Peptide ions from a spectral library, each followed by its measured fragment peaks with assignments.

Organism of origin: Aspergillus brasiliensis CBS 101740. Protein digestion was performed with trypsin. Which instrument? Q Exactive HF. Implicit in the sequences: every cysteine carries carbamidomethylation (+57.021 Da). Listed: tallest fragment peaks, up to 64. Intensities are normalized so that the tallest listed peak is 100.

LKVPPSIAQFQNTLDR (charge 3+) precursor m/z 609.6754
129.102|35.1;130.086|4.2;136.076|5.5;138.381|4.0;147.112|5.2;148.093|3.6;
158.865|3.7;167.055|4.4;169.061|5.0;169.134|7.1;175.118|18.6 (y1+);200.103|8.8;
201.124|4.2;226.121|3.9;231.113|4.0;239.095|21.9;242.186|17.3 (b2+);244.093|3.9;
253.004|4.2;256.165|9.7;282.144|3.9 (internal PPS);283.102|7.1;285.009|7.5;290.146|5.6 (y2+);
299.062|19.7;323.243|5.9 (b3-H2O+);338.567|3.8;341.257|9.1 (b3+);355.069|100.0;373.078|4.9;
395.232|5.0;403.229|15.7 (y3+);415.035|5.8;418.997|5.6;442.219|4.4;456.216|6.8;
466.267|6.4 (internal PPSIA);489.055|4.8;502.253|6.1 (y8-H2O++);504.276|12.3 (y4+);509.641|3.6;516.311|7.2;
594.326|9.6 (internal PPSIAQ);601.295|6.5 (y5-NH3+);618.320|27.7 (y5+);622.387|10.4 (b6+);650.385|4.3;663.371|7.5;
703.377|3.8;729.352|12.3 (y6-NH3+);735.480|4.5 (b7+);743.883|16.7 (y13++);746.377|22.9 (y6+);759.380|6.6;
771.396|9.4;791.443|4.9;893.447|27.6 (y7+);935.557|3.9;955.491|5.6;956.509|4.2;
1004.482|7.3 (y8-NH3+);1021.512|16.7 (y8+);1092.540|10.6 (y9+);1390.706|4.4
Certainty: 99%

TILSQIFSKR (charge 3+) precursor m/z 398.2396
84.045|5.3 (Imm-Q-NH3);86.097|34.3 (Imm-L/I);86.302|2.0;96.105|1.9;99.326|1.5;101.071|27.7 (Imm-Q);
105.066|5.6;107.743|2.3;114.369|1.4;120.081|4.0 (Imm-F);129.066|1.7;129.102|1.9;
139.391|1.6;142.123|5.9;143.118|5.6;169.133|2.0;173.129|6.8 (internal LS-CO);175.119|12.3 (y1+);
181.061|3.5;187.144|100.0 (a2+);198.086|2.2 (internal SQ-H2O);199.181|3.6 (internal IL-CO);200.139|1.7;201.124|2.2 (internal LS);
214.155|3.3;215.138|10.3 (b2+);216.098|14.3 (internal SQ);227.176|1.5 (internal IL);266.155|1.6;269.160|2.4 (y4++);
303.213|2.0 (y2+);311.171|4.6 (internal LSQ-H2O);325.703|2.6 (y5++);329.180|6.8 (internal LSQ);357.134|2.3;380.727|6.2 (y6-H2O++);
381.218|9.6 (y6-NH3++);389.730|3.5 (y6++);390.244|12.0 (y3+);406.724|3.8;432.888|1.5;433.248|13.4 (y7++);
489.788|7.3 (y8++);520.286|2.2 (y4-NH3+);537.314|29.8 (y4+);633.376|2.1 (y5-NH3+);650.397|26.1 (y5+);761.432|2.5 (y6-NH3+);
778.456|11.4 (y6+);848.459|2.8 (y7-NH3+);865.488|14.8 (y7+)
Certainty: 99%

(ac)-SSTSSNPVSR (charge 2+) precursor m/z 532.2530
74.060|21.5 (Imm-T);83.155|17.6;84.081|60.7;86.097|56.1;101.071|21.8;110.071|21.8;
129.102|85.1;130.086|27.9;143.081|24.5;147.113|83.3;175.120|100.0 (y1+);181.060|17.8;
197.128|19.3;214.157|17.9;282.106|29.4;300.119|25.2 (b3-H2O+);302.619|36.9;310.818|17.5;
344.165|24.1;400.707|23.5;458.272|79.1 (y4+);504.286|18.3;514.270|16.4;523.295|24.9;
523.780|23.3;572.314|18.3 (y5+);619.280|40.7;633.329|19.2;659.348|75.3 (y6+);746.371|95.2 (y7+);
747.384|28.2;846.412|20.5;847.423|22.3 (y8+);900.439|17.9
Certainty: 99%